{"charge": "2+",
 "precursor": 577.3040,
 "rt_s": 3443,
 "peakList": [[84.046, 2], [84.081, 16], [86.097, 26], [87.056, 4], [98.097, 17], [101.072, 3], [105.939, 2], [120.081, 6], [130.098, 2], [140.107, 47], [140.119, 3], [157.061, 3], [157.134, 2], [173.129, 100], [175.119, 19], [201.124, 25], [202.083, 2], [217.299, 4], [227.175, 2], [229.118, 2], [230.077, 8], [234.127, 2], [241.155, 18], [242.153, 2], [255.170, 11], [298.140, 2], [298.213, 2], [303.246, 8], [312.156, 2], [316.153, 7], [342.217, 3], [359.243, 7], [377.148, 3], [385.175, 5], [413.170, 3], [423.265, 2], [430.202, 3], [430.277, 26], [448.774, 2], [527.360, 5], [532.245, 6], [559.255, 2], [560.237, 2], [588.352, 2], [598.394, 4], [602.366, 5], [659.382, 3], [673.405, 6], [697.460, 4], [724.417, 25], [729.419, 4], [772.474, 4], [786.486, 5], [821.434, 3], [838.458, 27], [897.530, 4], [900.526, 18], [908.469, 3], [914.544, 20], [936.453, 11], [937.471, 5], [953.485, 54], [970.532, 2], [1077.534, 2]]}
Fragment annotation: y(1) +R = 175.119; y(2) +K[+56.0262] = 359.243; y(3) +A = 430.277; y(5) +FF = 724.417; y(6) +N = 838.458; y(7) +D = 953.485; b(2) +SL = 201.124; b(3) +D = 316.153; y(2)-NH3 = 342.217; y(6)-NH3 = 821.434; y(7)-NH3 = 936.453; b(3)-H2O = 298.140; b(4)-NH3 = 413.170; b(5)-H2O = 559.255; b(5)-NH3 = 560.237; a(2) = 173.129; int(DN-CO) = 202.083; int(LD) = 229.118; int(DN) = 230.077; int(DNF) = 377.148; immonium L/I = 86.097; immonium N = 87.056; immonium F = 120.081
Best candidate: SLDNFFAK[+56.0262]R
How sure: 0.90
Next best: none
PTMs: propionylation on K8
Molecular formula: C53H80N14O15
Mass error: +0.6 ppm
Matched intensity: 58%
Cleavages seen: 6 of 8
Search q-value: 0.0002
Protein match: Protein CDV3 homolog (CDV3, Q9UKY7)
Organism: Homo sapiens
Observed mass: 1152.593 Da
Order taken from the database: S1-L2

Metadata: Biological source: Homo sapiens. Conditions of this sample: strain: U2OS; material: cells (histone gel bands from total extract). The protease used was trypsin. Precursors were fragmented using HCD; instrument: Q Exactive HF.